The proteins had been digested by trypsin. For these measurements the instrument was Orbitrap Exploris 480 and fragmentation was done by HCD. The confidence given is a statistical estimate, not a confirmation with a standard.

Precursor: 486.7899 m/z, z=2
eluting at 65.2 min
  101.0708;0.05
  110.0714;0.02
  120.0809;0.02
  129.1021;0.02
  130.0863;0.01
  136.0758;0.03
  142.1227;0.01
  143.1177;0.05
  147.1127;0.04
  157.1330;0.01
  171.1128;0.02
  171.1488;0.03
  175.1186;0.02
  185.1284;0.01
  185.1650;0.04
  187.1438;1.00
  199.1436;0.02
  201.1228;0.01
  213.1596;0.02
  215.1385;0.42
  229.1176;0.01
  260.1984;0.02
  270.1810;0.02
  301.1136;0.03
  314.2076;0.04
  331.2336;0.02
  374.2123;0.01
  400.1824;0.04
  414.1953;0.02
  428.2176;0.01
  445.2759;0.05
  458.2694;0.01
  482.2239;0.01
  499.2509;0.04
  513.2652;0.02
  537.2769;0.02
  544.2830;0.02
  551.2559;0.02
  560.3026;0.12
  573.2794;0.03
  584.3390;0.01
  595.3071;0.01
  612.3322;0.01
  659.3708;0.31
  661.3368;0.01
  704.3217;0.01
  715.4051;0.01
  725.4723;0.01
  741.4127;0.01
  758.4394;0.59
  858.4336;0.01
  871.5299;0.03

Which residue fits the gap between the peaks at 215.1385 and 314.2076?
The distance between the peaks is 99.0691, which fits the residue mass of valine (V), 99.0684.

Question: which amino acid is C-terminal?
Lysine [K].

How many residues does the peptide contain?
9 residues.

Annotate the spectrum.
147.11 y1, 260.20 y2, 331.23 y3, 445.28 y4, 560.30 y5, 659.37 y6, 758.44 y7, 871.53 y8, 215.14 b2, 314.21 b3, 129.10 y1-H2O, 130.09 y1-NH3, 741.41 y7-NH3, 187.14 a2, 157.13 int. AL-CO, 171.15 int. VV-CO, 185.13 int. AL, 185.17 int. LV-CO, 199.14 int. VV, 213.16 int. LV, 301.11 int. DNA, 400.18 int. VDNA, 414.20 int. DNAL

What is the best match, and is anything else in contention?
TLVVDNALK
Assignment confidence: near certain, 99%
Alternative assignments: none close

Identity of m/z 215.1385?
m/z: 215.1385 | Ion: b2 | Description: the first 2 residues (TL), charge 1+

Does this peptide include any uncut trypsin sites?
None present.